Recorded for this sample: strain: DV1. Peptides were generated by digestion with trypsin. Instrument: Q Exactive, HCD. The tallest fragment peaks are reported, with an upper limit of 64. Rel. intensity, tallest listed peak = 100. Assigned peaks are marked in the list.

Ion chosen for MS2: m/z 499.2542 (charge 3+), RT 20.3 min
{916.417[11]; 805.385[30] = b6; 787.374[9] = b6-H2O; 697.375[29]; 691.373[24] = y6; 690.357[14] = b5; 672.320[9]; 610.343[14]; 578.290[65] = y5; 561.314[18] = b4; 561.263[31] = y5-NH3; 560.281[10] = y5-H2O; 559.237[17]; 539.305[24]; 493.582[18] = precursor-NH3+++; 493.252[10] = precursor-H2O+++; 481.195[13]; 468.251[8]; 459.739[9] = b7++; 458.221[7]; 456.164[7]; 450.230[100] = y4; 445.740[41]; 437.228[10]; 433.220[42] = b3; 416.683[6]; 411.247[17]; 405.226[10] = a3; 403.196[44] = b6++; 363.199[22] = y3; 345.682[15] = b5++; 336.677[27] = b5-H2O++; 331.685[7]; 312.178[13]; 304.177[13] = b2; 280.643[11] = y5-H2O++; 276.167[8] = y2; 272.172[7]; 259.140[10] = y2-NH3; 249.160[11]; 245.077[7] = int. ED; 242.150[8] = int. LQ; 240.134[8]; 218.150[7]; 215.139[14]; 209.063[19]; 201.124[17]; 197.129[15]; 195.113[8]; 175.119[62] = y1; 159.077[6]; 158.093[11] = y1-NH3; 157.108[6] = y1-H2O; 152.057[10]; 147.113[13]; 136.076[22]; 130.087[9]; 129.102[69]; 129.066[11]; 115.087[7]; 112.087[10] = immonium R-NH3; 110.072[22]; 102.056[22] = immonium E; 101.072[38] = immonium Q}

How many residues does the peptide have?
Residues: 12.

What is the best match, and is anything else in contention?
1. RFEKEDLQSSTR, 0.99
Probable co-eluting peptide: DGKEELQSAQVHR, charge 3, m/z 499.59; its peaks: y2 312.18, y3 411.25, y4 539.31, b5 559.24, y5 610.34, b6 672.32, y6 697.38